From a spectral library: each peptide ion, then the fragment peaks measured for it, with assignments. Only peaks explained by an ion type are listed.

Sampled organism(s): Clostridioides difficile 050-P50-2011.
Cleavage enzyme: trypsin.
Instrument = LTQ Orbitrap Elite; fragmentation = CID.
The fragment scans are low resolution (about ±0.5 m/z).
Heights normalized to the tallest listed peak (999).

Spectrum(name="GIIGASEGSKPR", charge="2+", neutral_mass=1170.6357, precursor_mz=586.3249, mz=[501.54, 888.42, 760.43, 445.02, 577.48, 761.46, 889.60, 544.30, 272.26, 673.44, 831.53, 487.31, 412.26, 313.21, 1001.52, 900.61, 380.73, 284.23, 832.58, 341.23, 628.37], abundance=[999, 399, 364, 336, 303, 226, 158, 140, 125, 121, 93, 89, 77, 76, 67, 58, 56, 53, 50, 48, 47], label=["y10²⁺", "y9", "y7", "y9²⁺", "precursor-H2O²⁺", "y7 iso1", "y9 iso1", "y5", "y2", "y6", "y8", "y4", "b5", "a4", "y10", "b10", "y7²⁺", "b3", "y8 iso1", "b4", "b7"])
Match probability: 0.99

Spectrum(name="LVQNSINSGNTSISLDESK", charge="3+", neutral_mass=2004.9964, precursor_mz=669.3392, mz=[655.65, 678.38, 564.92, 878.43, 791.56, 656.59, 619.34, 599.34, 824.69, 591.44, 610.54, 478.26, 608.25, 679.38, 723.95, 699.60, 756.14, 1197.63, 792.49, 708.41, 897.70, 979.59, 1027.60, 542.36, 769.57, 341.29, 566.90, 833.52, 813.45], abundance=[999, 990, 850, 577, 568, 446, 432, 392, 380, 344, 295, 276, 233, 233, 232, 213, 205, 176, 175, 169, 165, 155, 121, 120, 114, 112, 111, 101, 100], label=["b6", "y6", "b11²⁺", "y8", "y7", "b6 iso1", "y12²⁺", "b12-H2O²⁺", "y16-H2O²⁺", "y5", "y12-H2O²⁺", "y4", "b12²⁺", "y6 iso1", "y14-H2O²⁺", "b14-H2O²⁺", "b15-H2O²⁺", "b12-H2O", "y7 iso1", "b14²⁺", "y17²⁺", "y9", "b10", "b5", "b7", "b3", "y11-H2O²⁺", "y16²⁺", "b16-H2O²⁺"])
Match probability: 0.99